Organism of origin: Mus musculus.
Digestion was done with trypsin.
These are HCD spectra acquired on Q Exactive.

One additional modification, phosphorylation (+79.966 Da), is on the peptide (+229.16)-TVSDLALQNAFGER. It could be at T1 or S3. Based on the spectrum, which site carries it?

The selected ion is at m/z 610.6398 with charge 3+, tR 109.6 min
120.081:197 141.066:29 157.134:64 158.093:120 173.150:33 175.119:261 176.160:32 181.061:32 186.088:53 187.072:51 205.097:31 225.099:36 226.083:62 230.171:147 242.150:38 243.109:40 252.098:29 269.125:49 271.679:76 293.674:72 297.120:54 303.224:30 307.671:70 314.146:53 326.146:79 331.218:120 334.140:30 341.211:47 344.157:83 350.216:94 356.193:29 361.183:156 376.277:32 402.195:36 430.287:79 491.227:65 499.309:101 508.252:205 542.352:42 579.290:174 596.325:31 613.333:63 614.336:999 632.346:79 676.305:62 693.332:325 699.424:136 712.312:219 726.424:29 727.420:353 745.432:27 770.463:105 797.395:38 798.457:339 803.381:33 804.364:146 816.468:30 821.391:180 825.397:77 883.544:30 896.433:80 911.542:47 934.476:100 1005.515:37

The site is S3, and the peptide is written (+229.16)-TVS(+79.97)DLALQNAFGER. It is S3, and not T1, that fits b1 at 331.218 and b2 at 430.287.

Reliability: 0.99
Explained peaks: b4-H3PO4 = 614.336 | b5-H3PO4 = 727.420 | b6-H3PO4 = 798.457 | y6 = 693.332 | y1 = 175.119 | b4 = 712.312 | y4 = 508.252 | immonium F = 120.081 | y7 = 821.391 | y5 = 579.290 | y3 = 361.183 | tag ion = 230.171 | y7-NH3 = 804.364 | y1-NH3 = 158.093 | b1 = 331.218 | b3-H3PO4 = 499.309 | y8 = 934.476 | y3-NH3 = 344.157 | b6 = 896.433 | b2 = 430.287 | b5 = 825.397 | y4-NH3 = 491.227 | y6-NH3 = 676.305 | int(NA) = 186.088 | int(QNA) = 314.146 | int(GE) = 187.072 | b7-H3PO4 = 911.542 | int(QN) = 243.109 | int(LQ) = 242.150 | y9 = 1005.515 | y7-H2O²⁺ = 402.195 | y7-H2O = 803.381 | int(FG) = 205.097 | a1 = 303.224 | int(FGE) = 334.140 | int(LQN) = 356.193